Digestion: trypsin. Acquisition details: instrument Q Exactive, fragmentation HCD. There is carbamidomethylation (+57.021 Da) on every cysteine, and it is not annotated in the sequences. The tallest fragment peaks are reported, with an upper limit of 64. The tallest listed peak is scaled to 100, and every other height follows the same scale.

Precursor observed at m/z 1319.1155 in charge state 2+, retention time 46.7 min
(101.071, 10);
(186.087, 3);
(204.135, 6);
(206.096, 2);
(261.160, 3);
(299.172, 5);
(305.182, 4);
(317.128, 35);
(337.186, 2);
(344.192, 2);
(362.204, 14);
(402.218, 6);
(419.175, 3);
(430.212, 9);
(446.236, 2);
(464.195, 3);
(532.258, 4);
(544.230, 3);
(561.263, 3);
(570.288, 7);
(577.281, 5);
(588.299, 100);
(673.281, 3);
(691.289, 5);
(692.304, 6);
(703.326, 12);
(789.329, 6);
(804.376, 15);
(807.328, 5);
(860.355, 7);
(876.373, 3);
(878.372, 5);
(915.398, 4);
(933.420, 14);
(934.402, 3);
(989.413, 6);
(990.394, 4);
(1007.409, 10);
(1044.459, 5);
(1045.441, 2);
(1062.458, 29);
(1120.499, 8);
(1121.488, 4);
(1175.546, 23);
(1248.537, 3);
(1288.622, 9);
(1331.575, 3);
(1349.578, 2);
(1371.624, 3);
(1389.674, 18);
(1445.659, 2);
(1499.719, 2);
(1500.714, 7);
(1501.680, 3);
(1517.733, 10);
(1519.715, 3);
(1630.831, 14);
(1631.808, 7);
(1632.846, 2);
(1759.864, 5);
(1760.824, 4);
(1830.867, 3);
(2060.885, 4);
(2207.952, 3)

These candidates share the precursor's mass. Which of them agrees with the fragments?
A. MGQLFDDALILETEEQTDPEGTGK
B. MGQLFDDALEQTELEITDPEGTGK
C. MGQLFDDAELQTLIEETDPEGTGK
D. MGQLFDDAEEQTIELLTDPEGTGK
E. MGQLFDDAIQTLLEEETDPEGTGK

C

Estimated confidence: 0.99
Assigned peaks:
m/z 101.071: immonium Q
m/z 186.087: GQ internal
m/z 204.135: y2
m/z 261.160: LF internal
m/z 299.172: GQL internal
m/z 305.182: y3
m/z 317.128: b3
m/z 344.192: y4-18
m/z 362.204: y4
m/z 402.218: a4
m/z 430.212: b4
m/z 570.288: y6-18
m/z 577.281: b5
m/z 588.299: y6
m/z 692.304: b6
m/z 703.326: y7
m/z 789.329: b7-18
m/z 804.376: y8
m/z 807.328: b7
m/z 860.355: b8-18
m/z 878.372: b8
m/z 915.398: y9-18
m/z 933.420: y9
m/z 989.413: b9-18
m/z 990.394: b9-17
m/z 1007.409: b9
m/z 1045.441: y10-17
m/z 1062.458: y10
m/z 1120.499: b10
m/z 1175.546: y11
m/z 1288.622: y12
m/z 1389.674: y13
m/z 1445.659: b13-17
m/z 1499.719: y14-18
m/z 1500.714: y14-17
m/z 1517.733: y14
m/z 1630.831: y15
m/z 1759.864: y16